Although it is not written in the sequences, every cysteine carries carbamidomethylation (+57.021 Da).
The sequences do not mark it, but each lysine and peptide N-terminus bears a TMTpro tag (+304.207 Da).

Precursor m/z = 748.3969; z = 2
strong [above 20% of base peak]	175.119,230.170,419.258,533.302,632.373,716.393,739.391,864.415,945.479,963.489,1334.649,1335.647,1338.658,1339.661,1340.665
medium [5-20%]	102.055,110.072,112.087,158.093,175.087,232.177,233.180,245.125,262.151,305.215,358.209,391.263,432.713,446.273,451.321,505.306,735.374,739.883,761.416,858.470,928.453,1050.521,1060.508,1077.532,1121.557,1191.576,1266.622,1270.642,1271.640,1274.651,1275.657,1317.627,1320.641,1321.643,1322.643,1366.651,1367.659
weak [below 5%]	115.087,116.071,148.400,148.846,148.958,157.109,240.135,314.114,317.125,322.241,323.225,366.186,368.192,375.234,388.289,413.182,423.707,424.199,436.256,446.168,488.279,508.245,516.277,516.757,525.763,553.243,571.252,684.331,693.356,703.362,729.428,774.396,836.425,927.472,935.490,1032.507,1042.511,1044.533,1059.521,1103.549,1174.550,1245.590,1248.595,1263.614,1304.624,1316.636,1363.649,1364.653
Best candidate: NNW(+15.99)EVSALSR, 75%; something unlisted, 25%
Marked peaks:
| m/z | ion |
|---|---|
| 102.055 | imm E |
| 112.087 | imm R-NH3 |
| 157.109 | y1-H2O |
| 158.093 | y1-NH3 |
| 175.119 | y1 |
| 245.125 | y2-NH3 |
| 262.151 | y2 |
| 305.215 | cleaved tag |
| 358.209 | y3-NH3 |
| 375.234 | y3 |
| 391.263 | a1 |
| 419.258 | b1 |
| 446.168 | internal NW(+15.99)E |
| 446.273 | y4 |
| 505.306 | a2 |
| 516.277 | b2-NH3 |
| 533.302 | b2 |
| 632.373 | y6 |
| 735.374 | b3 |
| 739.391 | p-H2O++ |
| 739.883 | p-NH3++ |
| 761.416 | y7 |
| 836.425 | a4 |
| 864.415 | b4 |
| 935.490 | a5 |
| 945.479 | b5-H2O |
| 963.489 | b5 |
| 1032.507 | b6-H2O |
| 1050.521 | b6 |
| 1059.521 | y9-H2O |
| 1060.508 | y9-NH3 |
| 1077.532 | y9 |
| 1103.549 | b7-H2O |
| 1121.557 | b7 |

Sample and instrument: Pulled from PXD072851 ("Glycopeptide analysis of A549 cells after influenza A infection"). Sample details: organism: Homo sapiens; influenza A virus; strain: A549; material: cells; fraction: F14. Cleaved with trypsin. Fragmentation was done with HCD.